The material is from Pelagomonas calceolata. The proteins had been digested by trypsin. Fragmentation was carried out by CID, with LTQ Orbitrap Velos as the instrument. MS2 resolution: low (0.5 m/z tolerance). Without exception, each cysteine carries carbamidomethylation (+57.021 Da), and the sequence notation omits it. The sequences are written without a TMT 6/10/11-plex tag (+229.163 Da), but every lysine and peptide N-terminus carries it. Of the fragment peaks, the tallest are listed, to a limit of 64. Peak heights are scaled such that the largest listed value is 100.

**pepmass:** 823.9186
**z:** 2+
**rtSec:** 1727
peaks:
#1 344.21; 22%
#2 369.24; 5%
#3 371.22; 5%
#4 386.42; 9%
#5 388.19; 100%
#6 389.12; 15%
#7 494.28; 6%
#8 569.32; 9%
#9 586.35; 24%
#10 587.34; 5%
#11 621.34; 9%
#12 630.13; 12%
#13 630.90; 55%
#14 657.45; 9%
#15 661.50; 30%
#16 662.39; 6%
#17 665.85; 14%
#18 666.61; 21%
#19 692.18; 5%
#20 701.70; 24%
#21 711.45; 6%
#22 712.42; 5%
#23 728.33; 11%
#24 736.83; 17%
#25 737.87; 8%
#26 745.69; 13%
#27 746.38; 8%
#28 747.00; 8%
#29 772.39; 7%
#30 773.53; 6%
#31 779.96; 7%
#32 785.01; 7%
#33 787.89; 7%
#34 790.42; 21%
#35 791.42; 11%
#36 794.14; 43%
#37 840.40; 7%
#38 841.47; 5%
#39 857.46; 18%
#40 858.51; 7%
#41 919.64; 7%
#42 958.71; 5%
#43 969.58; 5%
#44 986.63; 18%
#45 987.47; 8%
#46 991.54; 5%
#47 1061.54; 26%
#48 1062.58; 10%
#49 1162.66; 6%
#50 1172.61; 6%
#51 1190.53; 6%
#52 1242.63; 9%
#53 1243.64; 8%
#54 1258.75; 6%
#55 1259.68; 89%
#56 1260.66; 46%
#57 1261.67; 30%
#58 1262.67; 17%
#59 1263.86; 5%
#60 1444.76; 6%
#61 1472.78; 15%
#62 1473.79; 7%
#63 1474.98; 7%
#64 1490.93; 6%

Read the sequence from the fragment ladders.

Precursor neutral mass is 1645.823 Da (m/z 823.9186, charge state 2+).

The y ions, taken from the C-terminus, build up from water plus a proton (19.018):
y(n) 388.19: +369.17 = an unresolved gap
y(n) 661.50: +273.31 = a mass that would fit C(+57.02) + L/I, or S + W
y(n) 790.42: +128.92 = E
y(n) 919.64: +129.22 = E
y(n) 1061.54: +141.90 = tentatively A + A
y(n) 1190.53: +128.99 = E
Gap between the last y ion and the whole peptide (MH+): 456.30 = a mass that would fit A + R, or L/I + N, or Q + V, after taking off the terminal +229.16

Start at 1.007 (a proton) and follow the b series from the N-terminus:
b1 386.42: +385.41 = R with the terminal +229.16
b3 586.35: +199.93 = a mass that would fit A + E, or L/I + S, or T + V
b4 657.45: +71.10 = A
b5 728.33: +70.88 = A
b6 857.46: +129.13 = E
b7 986.63: +129.17 = E
b(n) 1259.68: +273.05 = a mass that would fit C(+57.02) + L/I, or S + W
b(n) 1472.78: +213.10 = a mass that would fit G + R, or N + V
What is left from the last b ion to MH+ less water: 156.04 = R

Joining the ladders at b 386.42 and y 1190.53: 70.89 = A

That gives RAEAAEE[gap 273.05][gap 213.10]R; these steps do not settle the rest.

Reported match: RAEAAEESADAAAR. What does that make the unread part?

The gap of 273.05 is SAD, calculated 273.096.
The gap of 213.10 is AAA, calculated 213.111.
Peptide mass: 1645.822 Da (calculated).

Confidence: 99%
Peak labels:
ion	m/z
y(4)-NH3	371.22
b(1)	386.42
y(4)	388.19
y(4)+i	389.12
b(3)-NH3	569.32
b(3)	586.35
b(3)+i	587.34
b(4)	657.45
y(7)	661.50
y(7)+i	662.39
b(11)²⁺	665.85
b(12)²⁺	701.70
b(5)-NH3	711.45
b(5)	728.33
b(13)²⁺	736.83
y(8)-H2O	772.39
y(8)	790.42
y(8)+i	791.42
b(6)-NH3	840.40
b(6)-NH3+i	841.47
b(6)	857.46
b(6)+i	858.51
y(9)	919.64
b(7)-NH3	969.58
b(7)	986.63
b(7)+i	987.47
y(11)	1061.54
y(11)+i	1062.58
y(12)-H2O	1172.61
y(12)	1190.53
b(10)-NH3	1242.63
b(10)	1259.68
b(10)+i	1260.66
a(13)	1444.76
b(13)	1472.78
b(13)+i	1473.79